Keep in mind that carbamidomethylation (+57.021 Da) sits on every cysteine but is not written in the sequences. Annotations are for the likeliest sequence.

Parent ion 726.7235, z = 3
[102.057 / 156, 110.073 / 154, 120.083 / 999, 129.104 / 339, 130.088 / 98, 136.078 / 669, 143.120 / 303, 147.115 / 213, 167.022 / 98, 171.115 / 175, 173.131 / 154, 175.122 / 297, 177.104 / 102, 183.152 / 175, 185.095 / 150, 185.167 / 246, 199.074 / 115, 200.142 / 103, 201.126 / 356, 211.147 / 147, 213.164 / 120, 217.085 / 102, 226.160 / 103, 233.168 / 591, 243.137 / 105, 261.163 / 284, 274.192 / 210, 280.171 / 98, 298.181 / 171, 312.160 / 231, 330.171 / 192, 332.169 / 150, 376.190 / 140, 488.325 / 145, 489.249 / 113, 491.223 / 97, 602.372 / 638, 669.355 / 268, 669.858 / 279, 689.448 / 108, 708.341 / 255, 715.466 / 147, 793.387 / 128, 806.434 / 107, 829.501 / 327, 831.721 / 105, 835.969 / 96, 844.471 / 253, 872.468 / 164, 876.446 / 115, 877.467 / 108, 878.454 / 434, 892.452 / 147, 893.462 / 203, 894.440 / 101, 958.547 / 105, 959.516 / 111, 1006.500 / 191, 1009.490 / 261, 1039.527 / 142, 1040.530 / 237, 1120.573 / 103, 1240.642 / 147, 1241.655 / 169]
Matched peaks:
175.122	y1 +R
274.192	y2 +V
488.325	y4 +TI
602.372	y5 +N
829.501	y7 +NI
958.547	y8 +E
844.471	y16(2+)
261.163	b2 +FL
376.190	b3 +D
491.223	b4 +D
872.468	b8
233.168	a2
102.057	immonium E
120.083	immonium F
Leading candidate: FLDDPKGVFGGSENINTIVR
Certainty: confident, 99%
PTMs: none
Formula: C97H152N26O31
Calculated mass: 2177.1117 Da
Share of listed intensity explained: 33%
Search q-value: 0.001
Species: Brochothrix thermosphacta
Residues the ladder does not order: F1-L2, P5-V8, F9-S12, N14-I15, T17-I18

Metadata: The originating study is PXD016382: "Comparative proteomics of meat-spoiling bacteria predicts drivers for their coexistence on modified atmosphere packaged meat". Sample details: material: bacterial cells; medium: meat simulation medium; time: exponential growth phase. Digested with trypsin. Which instrument and fragmentation? Q Exactive HF-X and HCD.